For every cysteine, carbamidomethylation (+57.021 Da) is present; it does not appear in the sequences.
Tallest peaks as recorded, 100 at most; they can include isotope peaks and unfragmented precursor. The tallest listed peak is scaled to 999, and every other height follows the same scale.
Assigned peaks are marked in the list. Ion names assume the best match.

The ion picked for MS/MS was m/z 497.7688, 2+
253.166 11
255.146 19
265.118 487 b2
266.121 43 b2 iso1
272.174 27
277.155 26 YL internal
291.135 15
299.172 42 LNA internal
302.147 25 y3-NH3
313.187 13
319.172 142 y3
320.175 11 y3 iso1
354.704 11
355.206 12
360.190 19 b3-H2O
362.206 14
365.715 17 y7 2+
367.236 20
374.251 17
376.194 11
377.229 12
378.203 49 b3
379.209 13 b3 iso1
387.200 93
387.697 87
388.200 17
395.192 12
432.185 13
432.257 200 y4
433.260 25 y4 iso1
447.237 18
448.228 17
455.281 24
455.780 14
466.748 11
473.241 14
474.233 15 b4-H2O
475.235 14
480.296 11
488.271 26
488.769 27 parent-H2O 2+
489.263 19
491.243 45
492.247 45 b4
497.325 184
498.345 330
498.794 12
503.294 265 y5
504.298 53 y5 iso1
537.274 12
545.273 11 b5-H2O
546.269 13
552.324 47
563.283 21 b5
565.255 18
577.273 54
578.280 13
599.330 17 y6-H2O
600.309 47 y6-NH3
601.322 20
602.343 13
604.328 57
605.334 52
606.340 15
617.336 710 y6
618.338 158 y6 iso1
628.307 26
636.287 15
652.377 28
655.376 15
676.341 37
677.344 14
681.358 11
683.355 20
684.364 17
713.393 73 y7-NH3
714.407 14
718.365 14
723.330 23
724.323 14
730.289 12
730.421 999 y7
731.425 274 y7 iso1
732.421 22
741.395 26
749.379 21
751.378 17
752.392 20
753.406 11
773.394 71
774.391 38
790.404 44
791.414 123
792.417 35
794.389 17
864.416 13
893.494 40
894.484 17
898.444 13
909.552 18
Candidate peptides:
1. TYLNALSGR (0.99)
Error: -1.3 ppm | Matched intensity: 63% | Protein: Protein translocase subunit SecA (secA, Q1D1H8) | Residues: 116-124 | Cleavage: one end was not made by the enzyme | Order taken from the database: T1-Y2, S7-R9

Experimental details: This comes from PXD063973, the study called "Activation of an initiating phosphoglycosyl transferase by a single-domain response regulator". The analysed material came from Myxococcus xanthus DK 1622. Sample conditions: strain: DK1622 background; material: cells. The protease here was trypsin. Acquisition details: instrument Orbitrap Exploris 480, fragmentation HCD.